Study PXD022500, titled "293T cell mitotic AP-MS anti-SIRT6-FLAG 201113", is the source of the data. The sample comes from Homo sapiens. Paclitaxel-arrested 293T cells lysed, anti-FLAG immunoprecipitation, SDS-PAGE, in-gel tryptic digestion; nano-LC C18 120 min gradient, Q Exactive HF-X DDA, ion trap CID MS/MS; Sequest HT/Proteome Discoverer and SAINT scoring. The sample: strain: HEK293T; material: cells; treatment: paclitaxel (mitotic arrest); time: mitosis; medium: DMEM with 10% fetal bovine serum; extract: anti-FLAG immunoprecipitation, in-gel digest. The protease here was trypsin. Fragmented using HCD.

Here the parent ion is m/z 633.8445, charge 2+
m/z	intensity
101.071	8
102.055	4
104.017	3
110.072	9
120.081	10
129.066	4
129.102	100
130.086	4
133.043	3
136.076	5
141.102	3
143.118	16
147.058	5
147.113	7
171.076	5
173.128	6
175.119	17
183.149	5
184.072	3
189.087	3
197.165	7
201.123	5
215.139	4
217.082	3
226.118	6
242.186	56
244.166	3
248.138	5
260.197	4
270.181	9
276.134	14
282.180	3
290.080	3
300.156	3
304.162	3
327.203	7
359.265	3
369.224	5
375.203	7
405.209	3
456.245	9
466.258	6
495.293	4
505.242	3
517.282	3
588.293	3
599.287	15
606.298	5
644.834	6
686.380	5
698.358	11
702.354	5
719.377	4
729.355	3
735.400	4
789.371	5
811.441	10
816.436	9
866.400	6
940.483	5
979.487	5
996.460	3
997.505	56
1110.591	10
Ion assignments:
* 175.119 = y(1) +R
* 304.162 = y(2) +E
* 405.209 = y(3) +T
* 599.287 = y(5) +GH
* 698.358 = y(6) +V
* 811.441 = y(7) +L
* 940.483 = y(8) +E
* 997.505 = y(9) +G
* 1110.591 = y(10) +I
* 270.181 = b(2) +(cam)-VI
* 327.203 = b(3) +G
* 456.245 = b(4) +E
* 979.487 = y(9)-H2O
* 129.102 = a(1)
* 242.186 = a(2)
* 300.156 = int(IGE)
* 102.055 = imm(E)
* 110.072 = imm(H)
Suggested sequence: (cam)-VIGELVGHTER, probability 85%
PTMs: carbamidomethylation on the N-terminus
Protein's organism: Homo sapiens
Residues whose order the peaks leave open: G7-H8